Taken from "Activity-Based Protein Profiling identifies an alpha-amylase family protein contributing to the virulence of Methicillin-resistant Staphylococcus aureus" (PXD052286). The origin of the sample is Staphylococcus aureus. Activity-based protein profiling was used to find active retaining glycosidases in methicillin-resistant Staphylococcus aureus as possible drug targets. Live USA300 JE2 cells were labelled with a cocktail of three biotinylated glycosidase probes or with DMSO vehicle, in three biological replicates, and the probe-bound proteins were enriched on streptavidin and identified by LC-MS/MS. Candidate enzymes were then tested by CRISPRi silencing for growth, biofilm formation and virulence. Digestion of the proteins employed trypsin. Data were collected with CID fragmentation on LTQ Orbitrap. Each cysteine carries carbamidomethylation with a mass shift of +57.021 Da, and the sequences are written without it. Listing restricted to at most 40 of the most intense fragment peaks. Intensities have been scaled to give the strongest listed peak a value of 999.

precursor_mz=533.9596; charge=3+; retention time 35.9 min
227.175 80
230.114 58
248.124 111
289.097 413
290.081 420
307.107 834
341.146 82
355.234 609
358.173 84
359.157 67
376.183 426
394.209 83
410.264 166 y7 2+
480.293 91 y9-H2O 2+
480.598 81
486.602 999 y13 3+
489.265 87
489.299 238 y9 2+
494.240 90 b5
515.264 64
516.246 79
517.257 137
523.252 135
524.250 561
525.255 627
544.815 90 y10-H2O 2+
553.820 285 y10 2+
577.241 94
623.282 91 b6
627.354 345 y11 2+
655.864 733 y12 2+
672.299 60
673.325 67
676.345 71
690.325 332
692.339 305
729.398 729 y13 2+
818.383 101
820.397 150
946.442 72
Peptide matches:
* AAFGFEGTPIHIIAR	90%
Monoisotopic mass: 1598.8569 Da
Share of listed intensity explained: 38%
Bond coverage: 6 of 14
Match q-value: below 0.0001
Protein match: GTPase Der (der, P64059)
Protein positions: 419-433
Order taken from the database: G7-T8, P9-R15